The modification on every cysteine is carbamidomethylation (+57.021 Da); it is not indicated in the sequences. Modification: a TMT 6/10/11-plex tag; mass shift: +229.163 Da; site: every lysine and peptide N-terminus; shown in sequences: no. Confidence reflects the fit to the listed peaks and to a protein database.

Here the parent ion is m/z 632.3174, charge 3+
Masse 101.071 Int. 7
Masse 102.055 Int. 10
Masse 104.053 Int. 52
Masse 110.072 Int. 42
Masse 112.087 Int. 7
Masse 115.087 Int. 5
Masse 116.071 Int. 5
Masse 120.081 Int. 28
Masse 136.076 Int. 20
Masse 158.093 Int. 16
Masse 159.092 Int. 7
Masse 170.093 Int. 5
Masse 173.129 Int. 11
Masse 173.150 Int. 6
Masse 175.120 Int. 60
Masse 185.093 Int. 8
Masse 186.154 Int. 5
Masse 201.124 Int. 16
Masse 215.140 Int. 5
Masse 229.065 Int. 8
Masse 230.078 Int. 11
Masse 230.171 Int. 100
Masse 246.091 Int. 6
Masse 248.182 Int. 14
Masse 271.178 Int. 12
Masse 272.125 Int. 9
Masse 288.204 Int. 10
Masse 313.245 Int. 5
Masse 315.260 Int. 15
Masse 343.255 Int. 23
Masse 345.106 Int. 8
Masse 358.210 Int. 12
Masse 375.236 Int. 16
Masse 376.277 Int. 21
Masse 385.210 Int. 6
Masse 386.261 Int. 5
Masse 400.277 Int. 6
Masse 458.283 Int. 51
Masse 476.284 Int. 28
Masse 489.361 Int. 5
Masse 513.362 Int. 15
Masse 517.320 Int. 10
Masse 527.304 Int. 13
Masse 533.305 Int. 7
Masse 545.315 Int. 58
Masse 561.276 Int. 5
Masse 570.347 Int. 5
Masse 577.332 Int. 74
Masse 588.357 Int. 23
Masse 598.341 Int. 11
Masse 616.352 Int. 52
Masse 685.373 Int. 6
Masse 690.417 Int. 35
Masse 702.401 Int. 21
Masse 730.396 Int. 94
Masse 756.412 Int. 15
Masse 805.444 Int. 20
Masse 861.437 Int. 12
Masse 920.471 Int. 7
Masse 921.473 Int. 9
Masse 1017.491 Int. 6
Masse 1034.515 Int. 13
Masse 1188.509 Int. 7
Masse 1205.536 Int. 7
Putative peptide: IDSANMNDDITTSLR (very strong, 99%)
Mods: only the fixed ones | Molecular formula: C74[13C]4H132N21[15N]O30S | Calculated monoisotopic mass: 1893.9305 Da | Precursor error: -0.1 ppm | Share of listed intensity explained: 76% | Bond coverage: 14 of 14 | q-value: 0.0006
Ions assigned: 104.05 (Imm-M), 112.09 (Imm-R-NH3), 158.09 (y1-NH3), 173.13 (internal SL-CO), 175.12 (y1), 201.12 (internal SL), 215.14 (internal IT), 230.08 (internal ND), 230.17 (intact tag), 246.09 (internal NM), 271.18 (y2-NH3), 288.20 (y2), 315.26 (a1), 343.26 (b1), 345.11 (internal NDD), 358.21 (y3-NH3), 375.24 (y3), 458.28 (b2), 476.28 (y4), 517.32 (a3), 527.30 (b3-H2O), 545.32 (b3), 577.33 (y5), 588.36 (a4), 598.34 (b4-H2O), 616.35 (b4), 690.42 (y6), 702.40 (a5), 730.40 (b5), 805.44 (y7), 861.44 (b6), 920.47 (y8), 1017.49 (y9-NH3), 1034.52 (y9), 1188.51 (b9-NH3), 1205.54 (b9)

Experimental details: The sample material stems from Homo sapiens. Sample details: strain: iPSC line with NKX2-1 GFP and SFTPC tdTomato reporters; material: iPSC-derived alveolar epithelial type 2 cells; genotype: doxycycline-inducible KRAS G12D in AAVS1; extract: whole proteome; tmt mix: doxycycline vs vehicle. Proteins were cut into peptides with trypsin. The experiment used Q Exactive HF-X as its mass spectrometer. Peaks come from MaxQuant's processed lists, in which most multiply charged fragments are given as 1+.